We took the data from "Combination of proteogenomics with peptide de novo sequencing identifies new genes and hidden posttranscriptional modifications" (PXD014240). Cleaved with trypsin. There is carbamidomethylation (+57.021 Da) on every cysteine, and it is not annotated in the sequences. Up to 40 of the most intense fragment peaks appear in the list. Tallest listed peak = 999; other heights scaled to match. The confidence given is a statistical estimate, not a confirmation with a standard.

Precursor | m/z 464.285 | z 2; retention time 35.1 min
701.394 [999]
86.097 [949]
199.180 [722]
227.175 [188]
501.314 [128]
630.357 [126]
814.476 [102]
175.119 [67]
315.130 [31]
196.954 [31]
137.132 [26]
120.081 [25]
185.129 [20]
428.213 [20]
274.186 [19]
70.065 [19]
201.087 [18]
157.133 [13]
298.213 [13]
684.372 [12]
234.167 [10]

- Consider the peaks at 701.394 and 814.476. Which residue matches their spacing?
  A residue mass of 113.084, that of leucine or isoleucine (L/I), matches the observed gap of 113.082.

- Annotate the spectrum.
  175.119 → y(1) +R
274.186 → y(2) +V
501.314 → y(4) +NL
630.357 → y(5) +E
701.394 → y(6) +A
814.476 → y(7) +I
227.175 → b(2) +II
298.213 → b(3) +A
684.372 → y(6)-NH3
199.180 → a(2)
157.133 → internal IA-CO
185.129 → internal IA
201.087 → internal AE
315.130 → internal AEN
428.213 → internal IAEN
86.097 → Imm-L/I

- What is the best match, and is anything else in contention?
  {"IIAENLVR": 0.99}